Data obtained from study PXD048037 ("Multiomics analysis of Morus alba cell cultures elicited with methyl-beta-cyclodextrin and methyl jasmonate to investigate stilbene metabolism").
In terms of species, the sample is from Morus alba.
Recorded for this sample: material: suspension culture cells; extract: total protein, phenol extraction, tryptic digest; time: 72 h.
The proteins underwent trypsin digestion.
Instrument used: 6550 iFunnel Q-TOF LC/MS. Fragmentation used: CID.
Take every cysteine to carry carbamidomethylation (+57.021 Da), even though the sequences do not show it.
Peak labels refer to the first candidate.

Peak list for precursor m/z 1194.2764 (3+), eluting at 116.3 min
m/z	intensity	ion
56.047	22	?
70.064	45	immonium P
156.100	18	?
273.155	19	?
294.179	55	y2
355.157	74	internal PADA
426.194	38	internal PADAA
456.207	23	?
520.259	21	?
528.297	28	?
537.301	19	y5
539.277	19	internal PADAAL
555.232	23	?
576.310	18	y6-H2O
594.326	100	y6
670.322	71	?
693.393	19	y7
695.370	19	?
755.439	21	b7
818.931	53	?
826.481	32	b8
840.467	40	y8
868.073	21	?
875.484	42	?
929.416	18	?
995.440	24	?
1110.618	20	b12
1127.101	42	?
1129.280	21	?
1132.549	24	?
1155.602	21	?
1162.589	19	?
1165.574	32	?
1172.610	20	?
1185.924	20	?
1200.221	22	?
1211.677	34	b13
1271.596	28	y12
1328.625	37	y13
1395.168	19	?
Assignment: LPVVQFAAGGVATPADAALMMQLGCDGVFVGSGVFK [fairly confident, 90%]
Formula: C161H254N40O46S3 | Theoretical neutral mass: 3579.7928 Da | From protein: pyridoxal 5'-phosphate synthase (glutamine hydrolyzing) (L484_022003, W9RXB1) | Position in protein: 222-257 | Neutral mass: 3579.807 Da | Residues whose order the peaks leave open: L1-A7, G9-A12, P14-L23, C25-V28, S32-V34, F35-K36